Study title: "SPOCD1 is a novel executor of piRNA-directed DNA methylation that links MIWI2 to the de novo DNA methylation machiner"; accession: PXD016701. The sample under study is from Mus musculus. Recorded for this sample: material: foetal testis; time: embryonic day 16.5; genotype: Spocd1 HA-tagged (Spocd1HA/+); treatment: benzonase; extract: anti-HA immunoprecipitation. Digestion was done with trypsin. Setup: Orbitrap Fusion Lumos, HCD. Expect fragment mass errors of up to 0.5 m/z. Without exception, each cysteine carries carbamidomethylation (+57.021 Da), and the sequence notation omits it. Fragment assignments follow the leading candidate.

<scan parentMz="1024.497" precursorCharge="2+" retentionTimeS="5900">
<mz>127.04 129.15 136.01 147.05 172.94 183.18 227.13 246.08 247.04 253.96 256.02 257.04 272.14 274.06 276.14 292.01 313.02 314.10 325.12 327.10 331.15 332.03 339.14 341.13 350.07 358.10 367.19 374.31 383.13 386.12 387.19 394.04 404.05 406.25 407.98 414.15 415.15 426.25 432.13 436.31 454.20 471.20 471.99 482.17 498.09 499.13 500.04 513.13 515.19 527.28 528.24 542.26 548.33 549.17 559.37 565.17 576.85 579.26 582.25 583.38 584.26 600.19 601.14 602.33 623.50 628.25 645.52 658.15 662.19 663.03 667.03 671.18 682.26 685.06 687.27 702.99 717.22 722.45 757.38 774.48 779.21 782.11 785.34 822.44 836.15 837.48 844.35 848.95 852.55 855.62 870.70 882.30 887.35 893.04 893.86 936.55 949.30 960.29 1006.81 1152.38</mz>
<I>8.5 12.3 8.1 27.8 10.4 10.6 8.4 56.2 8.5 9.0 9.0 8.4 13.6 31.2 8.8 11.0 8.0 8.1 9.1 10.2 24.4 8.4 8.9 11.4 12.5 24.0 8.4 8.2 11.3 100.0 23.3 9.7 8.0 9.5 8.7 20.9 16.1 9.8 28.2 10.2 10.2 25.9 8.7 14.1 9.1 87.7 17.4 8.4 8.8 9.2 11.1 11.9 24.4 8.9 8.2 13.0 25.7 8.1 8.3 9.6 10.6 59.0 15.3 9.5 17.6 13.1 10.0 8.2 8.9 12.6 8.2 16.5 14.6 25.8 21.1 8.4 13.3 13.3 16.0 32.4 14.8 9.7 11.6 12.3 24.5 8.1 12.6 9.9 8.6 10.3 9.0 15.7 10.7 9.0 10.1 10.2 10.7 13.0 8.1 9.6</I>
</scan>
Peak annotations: y_1 (147.05) | a_2 (246.08) | b_2-H2O (256.02) | b_2 (274.06) | b_3-H2O (313.02) | b_3 (331.15) | y_3 (374.31) | b_4-H2O (414.15) | b_4 (432.13) | b_5-H2O (527.28) | y_5-H2O (582.25) | b_6-H2O (584.26) | y_5 (600.19) | y_5 M+1 (601.14) | y_6 (687.27) | y_7 (774.48) | y_8 (887.35)
Top hit: CLGTLGTVDEDLSSPENLK
Estimated confidence: almost certain
PTMs: only the fixed ones
Monoisotopic mass: 2046.9780 Da
Explained intensity: 25%
Cleavages seen: 9 of 18
Taxon: Mus musculus